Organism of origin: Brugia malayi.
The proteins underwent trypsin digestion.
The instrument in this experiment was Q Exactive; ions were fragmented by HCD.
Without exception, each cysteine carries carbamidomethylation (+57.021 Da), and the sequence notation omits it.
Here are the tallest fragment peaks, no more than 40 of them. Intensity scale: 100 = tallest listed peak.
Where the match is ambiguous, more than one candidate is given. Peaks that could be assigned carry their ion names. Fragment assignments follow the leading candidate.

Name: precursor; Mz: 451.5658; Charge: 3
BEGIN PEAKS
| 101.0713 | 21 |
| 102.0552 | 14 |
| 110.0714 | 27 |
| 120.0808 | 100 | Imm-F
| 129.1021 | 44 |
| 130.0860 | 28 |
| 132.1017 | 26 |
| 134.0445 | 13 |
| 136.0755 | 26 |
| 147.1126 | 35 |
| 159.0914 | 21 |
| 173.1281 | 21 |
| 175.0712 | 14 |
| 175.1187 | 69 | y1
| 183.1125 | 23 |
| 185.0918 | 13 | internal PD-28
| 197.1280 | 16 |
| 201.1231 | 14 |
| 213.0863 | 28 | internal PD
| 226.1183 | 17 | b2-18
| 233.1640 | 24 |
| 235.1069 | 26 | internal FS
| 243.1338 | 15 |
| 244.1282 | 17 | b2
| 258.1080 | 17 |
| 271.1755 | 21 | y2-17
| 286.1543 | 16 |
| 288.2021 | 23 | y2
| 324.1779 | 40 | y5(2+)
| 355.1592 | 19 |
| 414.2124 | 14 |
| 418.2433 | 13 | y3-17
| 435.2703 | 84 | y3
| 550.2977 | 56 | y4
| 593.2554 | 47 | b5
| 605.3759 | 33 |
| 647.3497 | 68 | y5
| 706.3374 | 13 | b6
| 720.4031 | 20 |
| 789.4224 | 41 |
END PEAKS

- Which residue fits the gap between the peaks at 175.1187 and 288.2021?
  Gap: 113.0834 | Match: leucine or isoleucine (L/I) | Residue mass: 113.0841

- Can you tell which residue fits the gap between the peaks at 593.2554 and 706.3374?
  A difference of 113.0820 is observed; it matches leucine or isoleucine (L/I), residue mass 113.0841.

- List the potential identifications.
    KDFSDLPDFIR (99%)

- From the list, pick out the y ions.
  y1, y2, y3, y4 and y5.

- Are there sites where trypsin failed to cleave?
  1 found, after K1.

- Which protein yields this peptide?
  Lon protease homolog, mitochondrial (Bma-lonp-1, A0A0K0IZJ4), residues 935 to 945.